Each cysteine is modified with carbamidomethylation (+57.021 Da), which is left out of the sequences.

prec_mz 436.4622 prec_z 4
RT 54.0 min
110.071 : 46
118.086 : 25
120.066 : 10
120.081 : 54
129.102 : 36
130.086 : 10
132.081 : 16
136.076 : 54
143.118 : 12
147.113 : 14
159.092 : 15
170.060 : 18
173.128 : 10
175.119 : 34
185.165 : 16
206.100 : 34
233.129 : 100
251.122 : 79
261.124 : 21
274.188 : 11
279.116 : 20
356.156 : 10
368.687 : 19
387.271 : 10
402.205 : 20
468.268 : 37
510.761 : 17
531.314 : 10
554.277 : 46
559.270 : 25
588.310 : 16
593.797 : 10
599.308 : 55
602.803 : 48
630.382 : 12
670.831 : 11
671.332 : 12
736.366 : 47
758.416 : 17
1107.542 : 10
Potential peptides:
1) MFPYPSGNLHMGHVR (confidence 99%)
Calculated mass: 1741.8181 Da
Bond coverage: 9 of 14
Protein's organism: Dehalobacter restrictus
Order not fixed by the main ion series: M1-F2, P3-Y4, G7-L9, G12-H13
Ion assignments:
* 110.071 = immonium H
* 120.081 = immonium F
* 136.076 = immonium Y
* 175.119 = y1
* 233.129 = int(PY-CO)
* 251.122 = a2
* 261.124 = int(PY)
* 274.188 = y2
* 279.116 = b2
* 356.156 = int(PSGN)
* 368.687 = y6++
* 402.205 = y11+++
* 468.268 = y4
* 510.761 = y9++
* 554.277 = y10++
* 593.797 = y11-H2O++
* 599.308 = y5
* 602.803 = y11++
* 736.366 = y6
* 1107.542 = y10

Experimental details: Proteolysis: trypsin. MS/MS on Orbitrap Exploris 480, fragmentation by HCD.